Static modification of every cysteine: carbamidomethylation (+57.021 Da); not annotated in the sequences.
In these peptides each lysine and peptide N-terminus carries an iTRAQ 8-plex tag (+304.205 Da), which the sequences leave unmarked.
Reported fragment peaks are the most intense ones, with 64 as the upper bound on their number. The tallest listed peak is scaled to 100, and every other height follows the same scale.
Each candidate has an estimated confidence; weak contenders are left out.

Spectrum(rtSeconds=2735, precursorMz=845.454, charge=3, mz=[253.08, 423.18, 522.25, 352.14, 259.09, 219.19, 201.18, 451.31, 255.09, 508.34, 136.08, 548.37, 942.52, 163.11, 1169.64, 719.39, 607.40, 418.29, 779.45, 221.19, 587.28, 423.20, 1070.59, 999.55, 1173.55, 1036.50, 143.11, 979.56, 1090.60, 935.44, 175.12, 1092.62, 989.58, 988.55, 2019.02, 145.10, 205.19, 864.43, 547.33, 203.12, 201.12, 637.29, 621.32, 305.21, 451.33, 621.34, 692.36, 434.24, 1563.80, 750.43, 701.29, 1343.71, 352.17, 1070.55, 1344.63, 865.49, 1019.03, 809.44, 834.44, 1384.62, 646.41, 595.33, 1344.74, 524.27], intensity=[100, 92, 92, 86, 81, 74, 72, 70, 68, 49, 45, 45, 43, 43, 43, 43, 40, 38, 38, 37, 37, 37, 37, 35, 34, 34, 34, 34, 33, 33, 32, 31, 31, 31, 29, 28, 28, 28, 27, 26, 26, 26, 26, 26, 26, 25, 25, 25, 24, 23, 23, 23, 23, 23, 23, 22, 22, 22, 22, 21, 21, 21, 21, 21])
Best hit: ELGDFLLVGIHTDQTVSETR
Estimated confidence: probable
Theoretical neutral mass: 2533.3331 Da
Intensity explained: 14%
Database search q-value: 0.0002
Interpreted peaks:
y1 175.12
b2 547.33
y10(2+) 587.28
y6 692.36
b4 719.39
y8 935.44
b6 979.56
y9 1036.50
b7 1092.62
y10 1173.55

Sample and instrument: Taxon: Arachis hypogaea. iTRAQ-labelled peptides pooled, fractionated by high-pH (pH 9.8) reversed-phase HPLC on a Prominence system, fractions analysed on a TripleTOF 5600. The sample: run type: fraction series; material: shell; extract: high-pH reversed-phase peptide fraction; itraq channels: mixed treatment conditions. Digest: trypsin. These spectra were measured on TripleTOF 5600.